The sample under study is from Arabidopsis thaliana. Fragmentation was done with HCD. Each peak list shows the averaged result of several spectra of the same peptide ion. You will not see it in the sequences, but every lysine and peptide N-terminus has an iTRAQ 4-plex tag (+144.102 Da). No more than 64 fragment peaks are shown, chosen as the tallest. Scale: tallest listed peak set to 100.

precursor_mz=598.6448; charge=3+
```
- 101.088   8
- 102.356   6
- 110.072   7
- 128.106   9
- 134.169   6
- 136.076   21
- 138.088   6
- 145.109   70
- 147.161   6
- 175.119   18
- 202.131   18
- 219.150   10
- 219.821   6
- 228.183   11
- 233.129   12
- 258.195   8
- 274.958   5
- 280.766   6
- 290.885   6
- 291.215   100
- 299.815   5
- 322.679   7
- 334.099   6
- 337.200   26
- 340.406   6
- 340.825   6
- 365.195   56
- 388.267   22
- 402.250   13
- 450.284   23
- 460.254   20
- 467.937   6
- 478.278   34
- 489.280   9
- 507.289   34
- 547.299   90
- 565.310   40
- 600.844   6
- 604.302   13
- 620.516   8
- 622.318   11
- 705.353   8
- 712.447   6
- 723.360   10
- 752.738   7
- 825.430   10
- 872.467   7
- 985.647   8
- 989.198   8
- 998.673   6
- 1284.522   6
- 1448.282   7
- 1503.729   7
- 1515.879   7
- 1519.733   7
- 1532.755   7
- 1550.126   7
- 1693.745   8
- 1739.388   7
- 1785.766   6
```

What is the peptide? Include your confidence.
GYISPYFVTDSEK (0.99)

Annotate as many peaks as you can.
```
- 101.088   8 [?]
- 102.356   6 [?]
- 110.072   7 [?]
- 128.106   9 [?]
- 134.169   6 [?]
- 136.076   21 [imm Y]
- 138.088   6 [?]
- 145.109   70 [whole tag]
- 147.161   6 [?]
- 175.119   18 [?]
- 202.131   18 [b1]
- 219.150   10 [?]
- 219.821   6 [?]
- 228.183   11 [?]
- 233.129   12 [?]
- 258.195   8 [?]
- 274.958   5 [?]
- 280.766   6 [?]
- 290.885   6 [?]
- 291.215   100 [y1]
- 299.815   5 [?]
- 322.679   7 [?]
- 334.099   6 [?]
- 337.200   26 [a2]
- 340.406   6 [?]
- 340.825   6 [?]
- 365.195   56 [b2]
- 388.267   22 [?]
- 402.250   13 [y2-H2O]
- 450.284   23 [a3]
- 460.254   20 [?]
- 467.937   6 [?]
- 478.278   34 [b3]
- 489.280   9 [y3-H2O]
- 507.289   34 [y3]
- 547.299   90 [b4-H2O]
- 565.310   40 [b4]
- 600.844   6 [?]
- 604.302   13 [y4-H2O]
- 620.516   8 [?]
- 622.318   11 [y4]
- 705.353   8 [y5-H2O]
- 712.447   6 [?]
- 723.360   10 [y5]
- 752.738   7 [?]
- 825.430   10 [b6]
- 872.467   7 [?]
- 985.647   8 [?]
- 989.198   8 [?]
- 998.673   6 [?]
- 1284.522   6 [?]
- 1448.282   7 [?]
- 1503.729   7 [?]
- 1515.879   7 [?]
- 1519.733   7 [?]
- 1532.755   7 [?]
- 1550.126   7 [?]
- 1693.745   8 [?]
- 1739.388   7 [?]
- 1785.766   6 [?]
```

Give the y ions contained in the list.
y1, y3, y4 and y5.

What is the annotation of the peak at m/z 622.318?
At m/z 622.318 the ion is y4, which denotes the last 4 residues (DSEK), charge 1+.